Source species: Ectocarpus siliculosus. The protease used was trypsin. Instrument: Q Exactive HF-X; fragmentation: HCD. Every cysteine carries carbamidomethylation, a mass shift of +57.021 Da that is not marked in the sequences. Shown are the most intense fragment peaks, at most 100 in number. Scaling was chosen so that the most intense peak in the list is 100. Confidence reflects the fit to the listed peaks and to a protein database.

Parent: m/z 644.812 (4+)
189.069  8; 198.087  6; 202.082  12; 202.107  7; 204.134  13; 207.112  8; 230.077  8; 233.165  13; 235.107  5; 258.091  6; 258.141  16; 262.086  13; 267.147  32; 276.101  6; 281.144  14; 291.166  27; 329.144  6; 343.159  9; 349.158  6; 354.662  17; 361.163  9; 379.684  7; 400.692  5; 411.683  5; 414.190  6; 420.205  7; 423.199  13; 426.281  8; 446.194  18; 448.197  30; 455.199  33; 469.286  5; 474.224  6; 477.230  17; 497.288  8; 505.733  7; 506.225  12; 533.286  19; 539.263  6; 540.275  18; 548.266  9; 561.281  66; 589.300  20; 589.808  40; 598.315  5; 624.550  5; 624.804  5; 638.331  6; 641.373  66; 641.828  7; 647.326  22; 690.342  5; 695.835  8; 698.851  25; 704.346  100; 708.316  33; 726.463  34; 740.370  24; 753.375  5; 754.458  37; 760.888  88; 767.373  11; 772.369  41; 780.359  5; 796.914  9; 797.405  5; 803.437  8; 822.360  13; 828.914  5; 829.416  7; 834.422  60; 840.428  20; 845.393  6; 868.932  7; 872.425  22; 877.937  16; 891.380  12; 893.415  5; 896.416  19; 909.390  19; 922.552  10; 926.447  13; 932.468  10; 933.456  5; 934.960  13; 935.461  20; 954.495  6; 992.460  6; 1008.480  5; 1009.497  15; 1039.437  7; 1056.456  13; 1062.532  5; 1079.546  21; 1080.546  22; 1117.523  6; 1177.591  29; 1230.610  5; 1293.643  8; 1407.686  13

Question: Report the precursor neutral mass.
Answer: From (m/z − 1.00728) × 4 we get 2575.219 Da.

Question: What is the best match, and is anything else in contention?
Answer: RGM(ox)SIM(ox)NSFINDVFERVAGESGK [99%]

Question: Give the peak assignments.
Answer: 704.346 [y(13)++], 760.888 [y(14)++], 561.281 [b(5)+], 834.422 [y(15)++], 589.808 [y(11)++], 708.316 [b(6)+], 455.199 [b(8)++], 448.197 [b(4)+], 291.166 [y(3)+], 1080.546 [y(10)+ iso1], 1079.546 [y(10)+], 935.461 [y(17)++ iso1], 533.286 [a(5)+], 909.390 [b(8)+], 446.194 [b(8)-H2O++], 540.275 [y(10)++], 354.662 [b(6)++], 477.230 [y(5)+], 877.937 [y(16)++], 281.144 [b(5)++], 262.086 [internal M(ox)N], 1056.456 [b(9)+], 822.360 [b(7)+], 1407.686 [y(13)+], 926.447 [y(17)-NH3++], 934.960 [y(17)++], 204.134 [y(2)+], 202.082 [internal NS], 891.380 [b(8)-H2O+], 343.159 [internal IND], 361.163 [b(3)+], 548.266 [y(6)+], 803.437 [y(8)+], 1293.643 [y(12)+], 695.835 [y(13)-NH3++], 207.112 [internal SF-CO], 230.077 [internal ND], 868.932 [y(16)-H2O++], 420.205 [y(4)+], 1039.437 [b(9)-NH3+], 329.144 [internal NDV], 845.393 [b(8)-CH4SO+], 992.460 [b(9)-CH4SO+], 411.683 [b(7)++], 235.107 [internal SF], 1008.480 [y(18)++]
Likely also present: RIGVTNIPAIEEVNMFK, charge 3, m/z 644.35; its peaks: 426.281 [b(4)+], 539.263 [y(4)+], 638.331 [y(5)+], 641.373 [b(6)+], 754.458 [b(7)+], 767.373 [y(6)+], 896.416 [y(7)+], 922.552 [b(9)+], 1009.497 [y(8)+], 1177.591 [y(10)+]